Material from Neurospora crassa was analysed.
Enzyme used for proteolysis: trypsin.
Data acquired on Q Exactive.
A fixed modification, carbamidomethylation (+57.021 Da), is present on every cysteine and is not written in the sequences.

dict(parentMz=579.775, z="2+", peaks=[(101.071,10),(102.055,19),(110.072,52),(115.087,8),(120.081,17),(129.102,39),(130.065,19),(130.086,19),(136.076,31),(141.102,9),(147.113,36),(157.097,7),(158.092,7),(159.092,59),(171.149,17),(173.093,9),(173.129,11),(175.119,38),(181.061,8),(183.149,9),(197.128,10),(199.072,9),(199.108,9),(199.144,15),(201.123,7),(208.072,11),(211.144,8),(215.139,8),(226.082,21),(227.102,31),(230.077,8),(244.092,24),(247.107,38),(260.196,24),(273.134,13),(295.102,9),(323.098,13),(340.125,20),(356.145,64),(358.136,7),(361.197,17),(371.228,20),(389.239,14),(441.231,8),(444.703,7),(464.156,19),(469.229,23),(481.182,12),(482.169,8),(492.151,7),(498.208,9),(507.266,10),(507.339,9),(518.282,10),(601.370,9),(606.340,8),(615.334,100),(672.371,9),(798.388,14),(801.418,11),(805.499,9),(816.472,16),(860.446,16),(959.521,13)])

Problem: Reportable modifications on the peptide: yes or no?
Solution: Nope.

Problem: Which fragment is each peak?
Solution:
147.113 → y1
260.196 → y2
389.239 → y3
518.282 → y4
615.334 → y5
801.418 → y6
244.092 → b2
358.136 → b3
129.102 → y1-18
130.086 → y1-17
371.228 → y3-18
226.082 → b2-18
340.125 → b3-18
102.055 → a1
356.145 → internal PEE
469.229 → internal PEEL
159.092 → immonium W

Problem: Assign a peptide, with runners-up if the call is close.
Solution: {"ENNWPEELK": "99%"}

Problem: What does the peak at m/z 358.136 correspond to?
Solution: Ion b3 is the peak at m/z 358.136: the first 3 residues (ENN), charge 1+.